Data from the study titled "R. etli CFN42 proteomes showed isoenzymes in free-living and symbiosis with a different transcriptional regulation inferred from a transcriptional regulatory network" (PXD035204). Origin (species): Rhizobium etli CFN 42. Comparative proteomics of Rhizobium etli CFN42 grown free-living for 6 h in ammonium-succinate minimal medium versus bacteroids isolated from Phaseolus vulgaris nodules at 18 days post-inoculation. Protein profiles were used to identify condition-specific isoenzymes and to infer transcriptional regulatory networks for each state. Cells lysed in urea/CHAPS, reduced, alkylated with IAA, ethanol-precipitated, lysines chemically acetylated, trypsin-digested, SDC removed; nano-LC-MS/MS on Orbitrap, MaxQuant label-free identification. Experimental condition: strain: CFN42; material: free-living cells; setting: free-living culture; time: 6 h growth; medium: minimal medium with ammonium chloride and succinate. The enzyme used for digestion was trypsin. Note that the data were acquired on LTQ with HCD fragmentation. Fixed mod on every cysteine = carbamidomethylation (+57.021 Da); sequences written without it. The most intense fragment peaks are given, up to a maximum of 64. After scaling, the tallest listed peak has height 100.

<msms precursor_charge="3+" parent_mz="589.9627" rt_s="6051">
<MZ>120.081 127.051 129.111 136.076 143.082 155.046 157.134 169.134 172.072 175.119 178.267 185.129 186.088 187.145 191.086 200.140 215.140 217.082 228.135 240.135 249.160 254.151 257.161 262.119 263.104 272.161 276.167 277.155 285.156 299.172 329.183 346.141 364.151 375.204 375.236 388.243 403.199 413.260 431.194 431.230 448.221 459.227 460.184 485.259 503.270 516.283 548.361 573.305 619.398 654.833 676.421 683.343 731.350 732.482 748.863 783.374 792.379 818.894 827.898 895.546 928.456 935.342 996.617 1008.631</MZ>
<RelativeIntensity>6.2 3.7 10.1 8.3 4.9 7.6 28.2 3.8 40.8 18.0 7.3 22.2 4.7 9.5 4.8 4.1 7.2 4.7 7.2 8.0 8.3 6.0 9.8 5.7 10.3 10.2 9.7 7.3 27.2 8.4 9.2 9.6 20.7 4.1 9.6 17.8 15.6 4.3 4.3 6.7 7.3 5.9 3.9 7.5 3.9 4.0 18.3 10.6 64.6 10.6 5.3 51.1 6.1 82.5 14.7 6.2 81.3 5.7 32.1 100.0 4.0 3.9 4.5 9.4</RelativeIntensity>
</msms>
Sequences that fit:
1. LASMGYTVLEAEN(deam)GRR (good)
Modifications: deamidation on N13 | Monoisotopic mass: 1766.8621 Da | Error: +2.3 ppm | Intensity explained: 37% | Cleavages seen: 9 of 15 | Precursor neutral mass: 1766.866 Da | Stretches of unproven order: T7-E12, G14-R15
Peak identities: 136.08 = immonium Y, 157.13 = a2, 175.12 = y1, 185.13 = b2, 254.15 = b3-H2O, 272.16 = b3, 375.20 = a4, 388.24 = y3, 403.20 = b4, 485.26 = y4-H2O, 503.27 = y4, 573.31 = y10 2+, 654.83 = y11 2+, 683.34 = y12 2+, 748.86 = y13 2+, 783.37 = y14-H2O 2+, 792.38 = y14 2+, 818.89 = y15-H2O 2+, 827.90 = y15 2+, 928.46 = y8-NH3